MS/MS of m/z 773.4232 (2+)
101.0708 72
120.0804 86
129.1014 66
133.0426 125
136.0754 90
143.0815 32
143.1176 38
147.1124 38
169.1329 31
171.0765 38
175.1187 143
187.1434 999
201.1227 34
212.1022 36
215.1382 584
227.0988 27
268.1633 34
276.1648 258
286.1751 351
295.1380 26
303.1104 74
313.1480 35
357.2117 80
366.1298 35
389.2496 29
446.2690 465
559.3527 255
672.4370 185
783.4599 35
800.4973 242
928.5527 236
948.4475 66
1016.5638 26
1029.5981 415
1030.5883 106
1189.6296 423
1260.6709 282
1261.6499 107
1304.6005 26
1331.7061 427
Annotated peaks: 175.1187 is y(1) +R; 276.1648 is y(2) +T; 389.2496 is y(3) +I; 446.2690 is y(4) +G; 559.3527 is y(5) +L; 672.4370 is y(6) +L; 800.4973 is y(7) +Q; 928.5527 is y(8) +Q; 1029.5981 is y(9) +T; 1189.6296 is y(10) +C(+57.02); 1260.6709 is y(11) +A; 1331.7061 is y(12) +A; 215.1382 is b(2) +TI; 286.1751 is b(3) +A; 357.2117 is b(4) +A; 268.1633 is b(3)-H2O; 187.1434 is a(2); 143.0815 is int AA; 303.1104 is int AAC(+57.02); 101.0708 is immonium Q; 133.0426 is immonium C(cam)
Best candidate: TIAAC(+57.02)TQQLLGITR
Probability correct: 0.99
PTMs: carbamidomethylation on C5
Calculated monoisotopic mass: 1544.8345 Da
Intensity explained: 86%
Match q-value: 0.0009
Measured neutral mass: 1544.832 Da
Order not shown by the fragments: T1-I2

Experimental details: The study's record names Dictyostelium discoideum and Salmonella enterica subsp. enterica serovar Typhimurium str. 14028S. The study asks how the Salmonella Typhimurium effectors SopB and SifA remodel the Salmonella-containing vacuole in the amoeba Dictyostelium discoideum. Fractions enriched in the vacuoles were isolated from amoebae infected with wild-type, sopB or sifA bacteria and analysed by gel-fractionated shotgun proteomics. Sample conditions: fraction: gel slice 2. The protein sample was treated with trypsin for digestion. The peptide ions were fragmented by HCD; the mass spectrometer was Q Exactive.